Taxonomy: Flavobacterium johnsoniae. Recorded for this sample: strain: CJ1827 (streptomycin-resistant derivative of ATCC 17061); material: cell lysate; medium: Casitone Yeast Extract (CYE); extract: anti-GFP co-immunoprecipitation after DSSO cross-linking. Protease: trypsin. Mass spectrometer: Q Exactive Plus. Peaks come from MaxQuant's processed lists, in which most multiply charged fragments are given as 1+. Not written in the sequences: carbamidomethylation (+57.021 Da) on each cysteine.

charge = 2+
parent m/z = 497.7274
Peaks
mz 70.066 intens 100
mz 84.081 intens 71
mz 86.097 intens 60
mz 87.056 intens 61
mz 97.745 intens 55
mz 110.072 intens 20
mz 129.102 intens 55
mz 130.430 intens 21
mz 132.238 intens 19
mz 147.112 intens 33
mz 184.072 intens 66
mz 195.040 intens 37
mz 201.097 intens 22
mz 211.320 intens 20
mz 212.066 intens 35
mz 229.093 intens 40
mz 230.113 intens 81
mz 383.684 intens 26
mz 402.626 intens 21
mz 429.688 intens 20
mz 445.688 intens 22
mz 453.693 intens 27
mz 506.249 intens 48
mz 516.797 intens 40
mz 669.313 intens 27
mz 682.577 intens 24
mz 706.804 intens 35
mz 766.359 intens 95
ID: NNPYTEEK
How sure: 99%
Molecular formula: C42H63N11O17; Calculated mass: 993.4403 Da; Explained intensity: 52%; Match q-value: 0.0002; From protein: Methylamine utilization protein MauG (SAMN05444388_10944, A0A1M5RXI6); Position in protein: 72-79; Species: Flavobacterium johnsoniae; Observed mass: 993.440 Da; Order taken from the database: T5-E7
Assigned peaks: imm(P) at 70.066 | y6 at 766.359 | imm(K-NH3) at 84.081 | a1 at 87.056 | y1-H2O at 129.102 | y4 at 506.249 | b2 at 229.093 | b2-NH3 at 212.066 | y1 at 147.112 | y5 at 669.313 | y6²⁺ at 383.684 | a2 at 201.097